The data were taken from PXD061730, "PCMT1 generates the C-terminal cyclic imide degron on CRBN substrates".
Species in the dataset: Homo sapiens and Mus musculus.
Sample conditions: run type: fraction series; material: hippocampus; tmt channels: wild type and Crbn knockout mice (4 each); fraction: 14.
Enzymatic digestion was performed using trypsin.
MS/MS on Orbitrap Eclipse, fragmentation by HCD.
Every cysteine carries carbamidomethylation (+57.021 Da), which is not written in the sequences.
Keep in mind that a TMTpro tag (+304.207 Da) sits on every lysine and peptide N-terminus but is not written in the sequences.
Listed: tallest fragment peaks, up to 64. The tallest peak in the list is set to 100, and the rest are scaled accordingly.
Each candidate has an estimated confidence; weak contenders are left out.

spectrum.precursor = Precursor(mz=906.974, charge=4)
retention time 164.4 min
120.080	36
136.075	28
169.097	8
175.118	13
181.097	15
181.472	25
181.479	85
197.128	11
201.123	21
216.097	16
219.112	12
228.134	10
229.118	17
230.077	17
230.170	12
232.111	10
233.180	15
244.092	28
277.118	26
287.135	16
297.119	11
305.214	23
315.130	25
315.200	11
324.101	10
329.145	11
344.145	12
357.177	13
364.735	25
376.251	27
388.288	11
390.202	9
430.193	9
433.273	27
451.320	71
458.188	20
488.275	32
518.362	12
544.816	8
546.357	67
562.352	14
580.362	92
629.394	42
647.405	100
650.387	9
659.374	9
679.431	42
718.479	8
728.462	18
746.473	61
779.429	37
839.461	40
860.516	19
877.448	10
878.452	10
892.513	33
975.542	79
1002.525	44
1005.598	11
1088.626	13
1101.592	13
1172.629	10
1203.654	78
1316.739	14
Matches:
  AGLTVNDIDIFEINEAFASQAVYCVEK (confidence 99%)
Mods: only the fixed ones; Chemical formula: C150[13C]14H256N34[15N]4O51S; Calculated mass: 3623.8678 Da; Matched intensity: 76%; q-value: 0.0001; Residues the ladder does not order: F11-Q20
Interpreted peaks: 120.080 imm(F); 136.075 imm(Y); 201.123 int(TV); 216.097 int(SQ); 219.112 int(AF); 228.134 int(IN); 229.118 int(DI); 230.077 int(ND); 244.092 int(NE); 277.118 int(FE); 287.135 int(ASQ); 297.119 int(NEA-H2O); 305.214 whole tag; 315.130 int(NEA); 324.101 int(YC); 329.145 int(VND); 344.145 int(DID); 357.177 int(EIN); 376.251 b1; 390.202 int(IFE); 430.193 int(TVND); 433.273 b2; 451.320 y1; 458.188 int(NDID); 518.362 a3; 546.357 b3; 562.352 y2-H2O; 580.362 y2; 629.394 b4-H2O; 647.405 b4; 679.431 y3; 718.479 a5; 728.462 b5-H2O; 746.473 b5; 839.461 y4; 860.516 b6; 975.542 b7; 1002.525 y5; 1088.626 b8; 1101.592 y6; 1172.629 y7; 1203.654 b9; 1316.739 b10